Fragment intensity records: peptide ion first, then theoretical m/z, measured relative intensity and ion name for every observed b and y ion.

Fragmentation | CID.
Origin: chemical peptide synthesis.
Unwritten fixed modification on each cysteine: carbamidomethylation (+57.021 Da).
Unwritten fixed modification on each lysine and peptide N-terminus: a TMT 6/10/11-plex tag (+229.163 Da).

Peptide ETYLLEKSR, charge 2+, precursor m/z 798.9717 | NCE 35
262.151 : 17 y2 / 359.213 : 254 b1 / 460.260 : 186 b2
487.813 : 17 y6++ / 569.345 : 34 y7++ / 619.409 : 999 y3
623.324 : 288 b3 / 668.400 : 186 b7++ / 711.916 : 339 b8++
736.408 : 372 b4 / 748.451 : 254 y4 / 849.492 : 254 b5
861.536 : 305 y5 / 974.620 : 288 y6 / 978.535 : 508 b6
1137.683 : 237 y7 / 1238.731 : 423 y8 / 1335.792 : 51 b7
1422.824 : 186 b8

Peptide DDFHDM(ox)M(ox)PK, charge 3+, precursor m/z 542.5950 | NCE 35
372.679 : 53 b4++ / 376.276 : 105 y1 / 384.203 : 53 y4++
430.193 : 368 b5++ / 441.717 : 53 y5++ / 460.224 : 841 b2
473.328 : 683 y2 / 503.711 : 263 b6++ / 510.246 : 158 y6++
577.228 : 368 b7++ / 583.780 : 999 y7++ / 607.292 : 105 b3
620.364 : 105 y3 / 744.351 : 158 b4 / 859.378 : 105 b5

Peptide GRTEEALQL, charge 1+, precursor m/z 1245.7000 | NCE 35
443.293 : 130 b2 / 444.282 : 30 y4 / 544.340 : 70 b3
673.383 : 549 b4 / 802.426 : 999 b5 / 803.415 : 130 y7
873.463 : 220 b6 / 959.516 : 120 y8 / 986.547 : 470 b7
1114.605 : 939 b8

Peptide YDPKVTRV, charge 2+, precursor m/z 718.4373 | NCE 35
375.235 : 10 y3 / 393.234 : 40 b1 / 464.811 : 709 y6++
508.260 : 999 b2 / 522.324 : 20 y7++ / 659.898 : 160 b7++
928.614 : 919 y6 / 1043.641 : 30 y7